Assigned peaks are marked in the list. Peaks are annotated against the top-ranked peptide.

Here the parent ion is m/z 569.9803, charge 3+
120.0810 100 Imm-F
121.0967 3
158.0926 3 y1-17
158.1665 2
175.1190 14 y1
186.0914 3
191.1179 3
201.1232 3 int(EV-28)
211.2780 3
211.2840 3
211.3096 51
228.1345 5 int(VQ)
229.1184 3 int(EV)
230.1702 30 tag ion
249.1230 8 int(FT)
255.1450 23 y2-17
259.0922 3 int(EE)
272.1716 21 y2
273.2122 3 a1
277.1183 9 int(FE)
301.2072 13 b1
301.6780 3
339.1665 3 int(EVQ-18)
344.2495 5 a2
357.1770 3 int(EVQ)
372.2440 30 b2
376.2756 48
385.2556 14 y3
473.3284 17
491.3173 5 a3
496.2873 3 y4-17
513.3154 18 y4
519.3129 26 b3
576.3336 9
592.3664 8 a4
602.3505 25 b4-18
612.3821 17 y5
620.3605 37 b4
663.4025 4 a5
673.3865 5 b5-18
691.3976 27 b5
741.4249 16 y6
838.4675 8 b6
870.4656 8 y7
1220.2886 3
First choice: [TMT6plex]-AAFTAFEEVQLPR - almost certain
Mods: a TMT 6/10/11-plex tag on the N-terminus
Calculated mass: 1706.9195 Da
Share of listed intensity explained: 77%
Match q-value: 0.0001
Source protein: Coiled-coil domain-containing protein 124 (Ccdc124, Q9D8X2)
Residues: 165-177
Taxon: Mus musculus
Neutral mass: 1706.919 Da
Stretches of unproven order: none

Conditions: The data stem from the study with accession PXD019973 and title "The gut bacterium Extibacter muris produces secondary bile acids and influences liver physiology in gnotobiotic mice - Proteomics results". Taxon: Mus musculus. Recorded for this sample: material: liver. The protein sample was treated with trypsin for digestion. These spectra were measured on Q Exactive HF.